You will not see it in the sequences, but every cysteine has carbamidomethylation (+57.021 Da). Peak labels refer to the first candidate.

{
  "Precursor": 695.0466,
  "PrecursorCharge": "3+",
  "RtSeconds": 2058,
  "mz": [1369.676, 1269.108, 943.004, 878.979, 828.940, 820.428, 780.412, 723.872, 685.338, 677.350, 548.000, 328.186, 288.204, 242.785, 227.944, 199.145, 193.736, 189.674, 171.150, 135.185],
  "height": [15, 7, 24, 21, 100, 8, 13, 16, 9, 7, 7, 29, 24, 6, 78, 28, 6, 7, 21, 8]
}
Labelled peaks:
mz,ion
288.204,y2+
723.872,y12++
780.412,y13++
828.940,y14++
943.004,y16++
199.145,b2+
328.186,b3+
685.338,y5-H2O+
820.428,y14-NH3++
171.150,a2+
Shortlist:
#1 VVEVPLGPPRHQAHYDLR, very likely, 90%
PTMs: none | Calculated monoisotopic mass: 2082.1123 Da | Error: +2.7 ppm | Intensity explained: 62% | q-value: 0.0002 | Protein match: Alpha-2-HS-glycoprotein (Ahsg, G5BT89) | Residues: 296-313 | Order not shown by the fragments: G7-D16, L17-R18

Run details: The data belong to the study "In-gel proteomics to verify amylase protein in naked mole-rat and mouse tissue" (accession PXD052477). The study's record names Mus musculus and Heterocephalus glaber. Tissue homogenized in RIPA, SDS-PAGE, gel bands (22-65 kDa) excised, reduced, alkylated, trypsin digested, StageTip cleanup; nanoLC C18 on Orbitrap Exploris 480 with FAIMS (-40/-60 V), DDA top 12. Recorded for this sample: extract: in-gel tryptic digest. Digest: trypsin. MS2 spectra: HCD, acquired on Orbitrap Exploris 480.